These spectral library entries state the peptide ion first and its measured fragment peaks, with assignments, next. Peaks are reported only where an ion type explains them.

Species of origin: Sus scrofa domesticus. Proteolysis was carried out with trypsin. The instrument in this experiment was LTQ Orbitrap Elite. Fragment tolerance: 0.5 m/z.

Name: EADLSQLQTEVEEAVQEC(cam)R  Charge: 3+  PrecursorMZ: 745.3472
335.17 239 y2
464.05 475 y3
592.27 999 y4
593.41 459 y4 isotope
607.59 737 b11 2+
672.60 239 b12 2+
675.42 184 y11 2+
691.27 617 y5
762.54 173 y6
763.57 310 b14-H2O 2+
772.59 951 b14 2+
821.86 228 b15 2+
885.57 225 b8
891.44 189 y7
903.75 193 y15 2+
950.64 338 b17 2+
1214.72 220 b11
Estimated probability: 99%

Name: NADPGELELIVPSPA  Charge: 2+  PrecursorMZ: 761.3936
256.21 26 y3-H2O
284.24 29 b3-NH3
353.29 23 y4-H2O
371.24 179 y4
470.28 440 y5
583.57 27 y6
584.34 105 b6
696.51 155 y7
825.72 65 y8
826.48 220 b8
938.66 163 y9
1034.66 12 b10-H2O
1052.66 999 b10
1053.74 80 b10 isotope
1134.77 21 b11-NH3
1151.75 409 b11
1152.78 31 b11 isotope
1221.89 84 y12
1335.91 48 b13
Estimated probability: 99%